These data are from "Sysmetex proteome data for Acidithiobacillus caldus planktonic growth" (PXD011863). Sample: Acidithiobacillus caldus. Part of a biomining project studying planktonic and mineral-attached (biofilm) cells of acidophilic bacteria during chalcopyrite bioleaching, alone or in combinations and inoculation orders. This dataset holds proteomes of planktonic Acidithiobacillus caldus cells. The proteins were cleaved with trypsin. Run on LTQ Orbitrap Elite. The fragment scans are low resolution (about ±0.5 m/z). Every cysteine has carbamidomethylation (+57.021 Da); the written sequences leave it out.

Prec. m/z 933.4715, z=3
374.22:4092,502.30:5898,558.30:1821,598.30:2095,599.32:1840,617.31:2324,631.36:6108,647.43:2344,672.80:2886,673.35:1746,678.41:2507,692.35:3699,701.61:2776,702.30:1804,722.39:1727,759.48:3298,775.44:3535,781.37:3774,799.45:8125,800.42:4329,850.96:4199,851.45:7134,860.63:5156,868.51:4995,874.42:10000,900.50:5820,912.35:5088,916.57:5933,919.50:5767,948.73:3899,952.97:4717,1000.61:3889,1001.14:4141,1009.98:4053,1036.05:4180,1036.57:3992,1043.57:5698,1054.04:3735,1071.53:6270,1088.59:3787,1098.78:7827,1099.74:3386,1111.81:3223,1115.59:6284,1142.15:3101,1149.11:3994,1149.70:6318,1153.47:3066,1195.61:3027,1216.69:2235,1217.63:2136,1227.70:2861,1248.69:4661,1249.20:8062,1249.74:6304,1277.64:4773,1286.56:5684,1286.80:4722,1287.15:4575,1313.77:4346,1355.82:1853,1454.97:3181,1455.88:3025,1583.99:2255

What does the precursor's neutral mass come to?
From (m/z − 1.00728) × 3 we get 2797.393 Da.

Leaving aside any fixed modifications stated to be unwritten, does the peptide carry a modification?
Negative.

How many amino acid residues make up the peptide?
The peptide has 25 residues.

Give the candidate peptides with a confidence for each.
  ILGMGDIVSLVEQVQQDVDQEQAQR	99%

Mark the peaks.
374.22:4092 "y3",502.30:5898 "y4",558.30:1821 "unknown",598.30:2095 "unknown",599.32:1840 "unknown",617.31:2324 "unknown",631.36:6108 "y5",647.43:2344 "unknown",672.80:2886 "y11++",673.35:1746 "unknown",678.41:2507 "b13++",692.35:3699 "unknown",701.61:2776 "unknown",702.30:1804 "unknown",722.39:1727 "y12++",759.48:3298 "y6",775.44:3535 "unknown",781.37:3774 "unknown",799.45:8125 "b8",800.42:4329 "b8 13C",850.96:4199 "y14++",851.45:7134 "unknown",860.63:5156 "unknown",868.51:4995 "b9-H2O",874.42:10000 "y7",900.50:5820 "y15++",912.35:5088 "unknown",916.57:5933 "unknown",919.50:5767 "unknown",948.73:3899 "unknown",952.97:4717 "unknown",1000.61:3889 "y17++",1001.14:4141 "unknown",1009.98:4053 "unknown",1036.05:4180 "unknown",1036.57:3992 "unknown",1043.57:5698 "unknown",1054.04:3735 "unknown",1071.53:6270 "unknown",1088.59:3787 "y9",1098.78:7827 "b11",1099.74:3386 "b11 13C",1111.81:3223 "unknown",1115.59:6284 "unknown",1142.15:3101 "unknown",1149.11:3994 "b21++",1149.70:6318 "unknown",1153.47:3066 "unknown",1195.61:3027 "unknown",1216.69:2235 "y10",1217.63:2136 "y10 13C",1227.70:2861 "b12",1248.69:4661 "b23++",1249.20:8062 "unknown",1249.74:6304 "unknown",1277.64:4773 "unknown",1286.56:5684 "y23++",1286.80:4722 "unknown",1287.15:4575 "unknown",1313.77:4346 "unknown",1355.82:1853 "b13",1454.97:3181 "unknown",1455.88:3025 "unknown",1583.99:2255 "unknown"

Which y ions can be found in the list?
y3, y4, y5, y6, y7, y9, y10, y11, y12, y14, y15, y17 and y23.

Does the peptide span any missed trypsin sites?
None.

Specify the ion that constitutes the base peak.
At m/z 874.42: y7, corresponding to the last 7 residues (DQEQAQR), charge 1+.

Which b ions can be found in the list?
b8, b11, b12, b13, b21 and b23.